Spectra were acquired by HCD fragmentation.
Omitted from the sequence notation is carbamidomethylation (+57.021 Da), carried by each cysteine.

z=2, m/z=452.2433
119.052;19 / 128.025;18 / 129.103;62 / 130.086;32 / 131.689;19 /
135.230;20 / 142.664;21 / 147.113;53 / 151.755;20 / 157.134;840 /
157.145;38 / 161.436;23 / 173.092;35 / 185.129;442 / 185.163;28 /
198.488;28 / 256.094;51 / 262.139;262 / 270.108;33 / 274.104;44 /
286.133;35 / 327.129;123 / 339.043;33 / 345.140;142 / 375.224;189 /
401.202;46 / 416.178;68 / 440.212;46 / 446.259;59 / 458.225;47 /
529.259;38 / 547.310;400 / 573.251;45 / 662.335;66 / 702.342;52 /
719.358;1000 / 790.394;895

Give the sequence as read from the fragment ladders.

The neutral mass is 902.472 Da for the 2+ precursor at m/z 452.2433.

Reading from the C-terminal end, the y series starts at water plus a proton (19.018):
y1 147.113: +128.095 = K
y2 262.139: +115.026 = D
y3 375.224: +113.085 = L/I
y4 446.259: +71.035 = A
y5 547.310: +101.051 = T
y6 662.335: +115.025 = D
y7 719.358: +57.023 = G
y8 790.394: +71.036 = A
From the end of the y ladder to the whole peptide (MH+): 113.09 = L/I

Reading the b ions from the N-terminus, with a proton (1.007) as the start:
b2 185.129: +184.122 = a gap that could be A + L/I
b ion 458.225: +273.096 = a gap that could be C(+57.02) + L/I, or S + W
b ion 529.259: +71.034 = A
Last b -> MH+ - H2O (whole peptide): 356.21 = an unresolved gap

The matched peptide is IAGDTALDK, calculated mass 902.471 Da. The steps do not tell L from I, so the letters chosen there are not shown by the ladders.

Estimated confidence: 99%
Fragment annotation: 719.358 = y7 | 790.394 = y8 | 157.134 = a2 | 185.129 = b2 | 547.310 = y5 | 262.139 = y2 | 375.224 = y3 | 345.140 = AGDT internal | 662.335 = y6 | 129.103 = y1-H2O | 446.259 = y4 | 147.113 = y1 | 256.094 = GDT-H2O internal | 458.225 = b5 | 440.212 = b5-H2O | 401.202 = DTAL internal | 274.104 = GDT internal | 529.259 = b6 | 173.092 = TA internal | 130.086 = y1-NH3